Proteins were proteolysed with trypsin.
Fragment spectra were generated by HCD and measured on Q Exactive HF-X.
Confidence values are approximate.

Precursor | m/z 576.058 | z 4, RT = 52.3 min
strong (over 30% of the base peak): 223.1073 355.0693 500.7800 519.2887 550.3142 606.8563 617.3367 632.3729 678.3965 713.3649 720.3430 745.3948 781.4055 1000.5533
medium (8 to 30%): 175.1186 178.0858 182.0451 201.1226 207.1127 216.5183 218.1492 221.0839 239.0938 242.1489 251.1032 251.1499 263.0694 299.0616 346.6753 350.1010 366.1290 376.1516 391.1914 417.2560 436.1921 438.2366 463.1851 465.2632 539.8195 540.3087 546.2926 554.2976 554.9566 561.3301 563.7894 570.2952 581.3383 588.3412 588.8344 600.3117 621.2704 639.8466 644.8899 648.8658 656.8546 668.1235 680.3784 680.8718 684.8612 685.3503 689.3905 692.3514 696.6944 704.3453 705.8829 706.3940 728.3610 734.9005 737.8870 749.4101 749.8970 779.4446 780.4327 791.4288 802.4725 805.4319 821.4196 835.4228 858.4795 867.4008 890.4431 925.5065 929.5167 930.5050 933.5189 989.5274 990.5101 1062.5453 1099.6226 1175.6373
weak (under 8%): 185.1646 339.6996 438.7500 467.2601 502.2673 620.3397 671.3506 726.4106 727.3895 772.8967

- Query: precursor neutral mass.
  The m/z less the proton mass (1.00728), all multiplied by 4, is 2300.203 Da.

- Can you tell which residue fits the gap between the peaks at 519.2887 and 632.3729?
  Spacing 113.0842 -> leucine or isoleucine (L/I), residue mass 113.0841.

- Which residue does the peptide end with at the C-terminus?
  K (lysine).

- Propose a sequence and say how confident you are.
  SGGPHGAGVLGVHLEGPFISREK
Confidence in the match: near certain, 99%

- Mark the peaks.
  b5 436.1921, y11^3 438.2366, y7^2 438.7500, y8^2 467.2601, y4-17 502.2673, y4 519.2887, y22^4 554.2976, b13^2 563.7894, b14^2 620.3397, b8 621.2704, y5 632.3729, y11^2 656.8546, b15^2 684.8612, a9 692.3514, y12^2 706.3940, b16^2 713.3649, b9 720.3430, y13^2 734.9005, y6 779.4446, y14^2 791.4288, b18^2 835.4228, y7-18 858.4795, b11 890.4431, y8 933.5189, b12 989.5274, y9 1062.5453, y10 1175.6373
Probably co-isolated: YSDM(ox)IVAAIQAEKNR [z=3] - y1 175.1186, b2 251.1032, b3 366.1290, y3 417.2560, y5 617.3367, y6 745.3948, y8 929.5167, y9 1000.5533, y10 1099.6226